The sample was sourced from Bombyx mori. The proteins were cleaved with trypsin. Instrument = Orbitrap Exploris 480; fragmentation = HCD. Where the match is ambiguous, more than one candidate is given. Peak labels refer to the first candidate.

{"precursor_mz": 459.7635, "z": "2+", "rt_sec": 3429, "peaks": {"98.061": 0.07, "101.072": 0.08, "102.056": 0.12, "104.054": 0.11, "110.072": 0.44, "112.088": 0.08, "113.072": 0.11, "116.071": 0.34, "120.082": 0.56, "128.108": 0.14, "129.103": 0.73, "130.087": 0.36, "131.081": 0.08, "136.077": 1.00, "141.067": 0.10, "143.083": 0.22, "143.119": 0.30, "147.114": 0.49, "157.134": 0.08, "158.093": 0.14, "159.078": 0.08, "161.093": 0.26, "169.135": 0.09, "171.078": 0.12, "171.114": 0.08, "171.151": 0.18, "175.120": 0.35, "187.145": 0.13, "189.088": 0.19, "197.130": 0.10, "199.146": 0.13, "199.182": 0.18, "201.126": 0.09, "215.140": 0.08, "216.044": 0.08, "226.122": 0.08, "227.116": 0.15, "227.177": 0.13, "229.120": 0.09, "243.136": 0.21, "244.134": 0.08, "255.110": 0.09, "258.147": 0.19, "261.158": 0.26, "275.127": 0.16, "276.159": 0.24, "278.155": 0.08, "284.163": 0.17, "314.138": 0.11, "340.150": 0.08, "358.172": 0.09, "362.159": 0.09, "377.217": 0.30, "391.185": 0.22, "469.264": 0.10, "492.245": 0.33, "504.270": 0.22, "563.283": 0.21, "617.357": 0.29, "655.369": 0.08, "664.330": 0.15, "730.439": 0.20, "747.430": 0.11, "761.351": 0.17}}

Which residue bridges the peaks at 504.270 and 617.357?
A residue mass of 113.084, that of leucine or isoleucine (L/I), matches the observed gap of 113.087.

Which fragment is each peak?
y1 +K 147.114; y2 +E 276.159; y3 +D 391.185; y4 +I 504.270; y5 +L 617.357; y6 +L 730.439; b2 +ST 189.088; y1-H2O 129.103; y1-NH3 130.087; y2-H2O 258.147; b2-H2O 171.078; b3-H2O 284.163; a2 161.093; imm. E 102.056

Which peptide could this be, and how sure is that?
STLLIDEK
ID confidence: very high, 99%
Alternative assignments: none in contention

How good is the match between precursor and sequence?
Taking 459.7608 as the calculated m/z, the error equals +6.0 ppm.

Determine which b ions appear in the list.
b2.